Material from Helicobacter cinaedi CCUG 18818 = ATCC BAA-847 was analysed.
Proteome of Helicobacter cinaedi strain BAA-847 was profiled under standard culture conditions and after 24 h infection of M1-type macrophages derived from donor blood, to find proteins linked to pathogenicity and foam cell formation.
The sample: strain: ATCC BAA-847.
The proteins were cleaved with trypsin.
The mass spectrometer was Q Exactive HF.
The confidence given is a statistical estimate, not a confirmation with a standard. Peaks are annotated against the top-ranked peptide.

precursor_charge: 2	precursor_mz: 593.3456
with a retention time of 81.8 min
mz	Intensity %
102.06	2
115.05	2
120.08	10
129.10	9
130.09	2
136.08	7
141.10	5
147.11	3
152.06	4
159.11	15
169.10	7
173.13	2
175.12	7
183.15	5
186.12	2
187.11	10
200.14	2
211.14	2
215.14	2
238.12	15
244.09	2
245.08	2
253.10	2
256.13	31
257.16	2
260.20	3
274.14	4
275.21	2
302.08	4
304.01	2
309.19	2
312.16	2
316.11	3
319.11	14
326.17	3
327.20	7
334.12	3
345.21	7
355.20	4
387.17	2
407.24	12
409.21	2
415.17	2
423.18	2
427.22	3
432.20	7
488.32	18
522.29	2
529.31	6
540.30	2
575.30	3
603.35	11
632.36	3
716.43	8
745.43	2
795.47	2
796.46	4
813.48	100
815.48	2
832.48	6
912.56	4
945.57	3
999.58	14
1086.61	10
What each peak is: y1 +R = 175.12, y4 +TIV = 488.32, y5 +D = 603.35, y6 +L = 716.43, y7 +P = 813.48, y7(2+) = 407.24, y8 +V = 912.56, y9 +S = 999.58, y10 +S = 1086.61, b2 +VS = 187.11, b3 +S = 274.14, y2-NH3 = 257.16, y7-H2O = 795.47, y7-NH3 = 796.46, b2-H2O = 169.10, b3-H2O = 256.13, b4-H2O = 355.20, a2 = 159.11, int PL-CO = 183.15, int PL = 211.14, int TI = 215.14, int PLD = 326.17, int PLDTI = 540.30
Peptide candidates:
1) VSSVPLDTIVR 0.99
Modifications: none
Molecular formula: C52H92N14O17
Precursor mass error: +0.1 ppm